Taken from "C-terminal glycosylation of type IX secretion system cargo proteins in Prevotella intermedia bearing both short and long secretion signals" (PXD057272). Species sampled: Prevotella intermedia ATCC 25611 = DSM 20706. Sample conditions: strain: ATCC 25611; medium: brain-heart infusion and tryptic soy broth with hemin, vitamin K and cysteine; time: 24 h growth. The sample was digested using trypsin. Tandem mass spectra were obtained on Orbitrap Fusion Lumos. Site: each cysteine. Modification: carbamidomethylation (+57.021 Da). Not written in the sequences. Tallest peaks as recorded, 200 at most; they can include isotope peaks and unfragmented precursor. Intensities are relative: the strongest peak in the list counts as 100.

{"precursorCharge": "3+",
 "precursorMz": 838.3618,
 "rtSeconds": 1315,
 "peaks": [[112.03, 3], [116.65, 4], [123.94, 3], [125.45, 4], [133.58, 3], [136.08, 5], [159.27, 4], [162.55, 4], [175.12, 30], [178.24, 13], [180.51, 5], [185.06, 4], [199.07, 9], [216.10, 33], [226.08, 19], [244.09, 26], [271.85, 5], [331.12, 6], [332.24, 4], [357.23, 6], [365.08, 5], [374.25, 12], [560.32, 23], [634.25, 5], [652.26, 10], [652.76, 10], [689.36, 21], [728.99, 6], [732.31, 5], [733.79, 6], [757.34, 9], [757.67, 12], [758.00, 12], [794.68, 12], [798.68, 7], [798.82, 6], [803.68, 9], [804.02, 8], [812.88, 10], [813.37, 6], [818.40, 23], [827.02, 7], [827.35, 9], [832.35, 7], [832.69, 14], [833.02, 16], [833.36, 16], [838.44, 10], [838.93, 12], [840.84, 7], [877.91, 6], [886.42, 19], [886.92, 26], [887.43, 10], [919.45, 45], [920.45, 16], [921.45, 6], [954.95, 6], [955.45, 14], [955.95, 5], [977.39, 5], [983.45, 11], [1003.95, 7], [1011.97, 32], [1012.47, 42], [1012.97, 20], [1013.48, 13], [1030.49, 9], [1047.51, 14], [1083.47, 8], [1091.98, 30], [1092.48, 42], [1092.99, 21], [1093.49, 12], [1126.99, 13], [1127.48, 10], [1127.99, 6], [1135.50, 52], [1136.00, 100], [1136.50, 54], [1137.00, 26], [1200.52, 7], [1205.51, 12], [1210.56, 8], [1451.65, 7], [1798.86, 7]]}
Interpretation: NESCGGHFREEYQTEEGEAKR (almost certain)
Elemental formula: C102H153N33O40S
Intensity explained: 82%
Backbone bonds with an ion: 15 of 20
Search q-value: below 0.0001
Protein: succinate dehydrogenase (sdhA, A0A0S3UKA6)
Species: Prevotella intermedia
Fragment annotation:
y19(2+) M+1 1136.00
y19(2+) M+2 1136.50
y19(2+) 1135.50
y8 919.45
y17(2+) M+1 1012.47
y18(2+) M+1 1092.48
a2 216.10
y17(2+) 1011.97
y1 175.12
y18(2+) 1091.98
y19(2+) M+3 1137.00
b2 244.09
y14(2+) M+1 886.92
y7 818.40
y5 560.32
y6 689.36
y18(2+) M+2 1092.99
y17(2+) M+2 1012.97
b2-H2O 226.08
y14(2+) 886.42
precursor-NH3(3+) M+1 833.02
precursor-NH3(3+) M+2 833.36
y8 M+1 920.45
precursor-NH3(3+) 832.69
y15(2+) M+1 955.45
y9 1047.51
y19-NH3(2+) 1126.99
y17(2+) M+3 1013.48
y19(3+) M+2 758.00
y19(3+) M+1 757.67
y18(2+) M+3 1093.49
y3 374.25
y16(2+) 983.45
y19-NH3(2+) M+1 1127.48
y14(2+) M+2 887.43
y13(2+) 812.88
b11(2+) M+1 652.76
b11(2+) 652.26
y19(3+) 757.34
y9-NH3 1030.49
y10 1210.56
y18-NH3(2+) 1083.47
precursor-H2O(3+) 832.35
y15(2+) 954.95
b3 331.12
y19-NH3(2+) M+2 1127.99
y3-NH3 357.23
b12(2+) 733.79
y8 M+2 921.45
b16(2+) 977.39
y15(2+) M+2 955.95
imm(Y) 136.08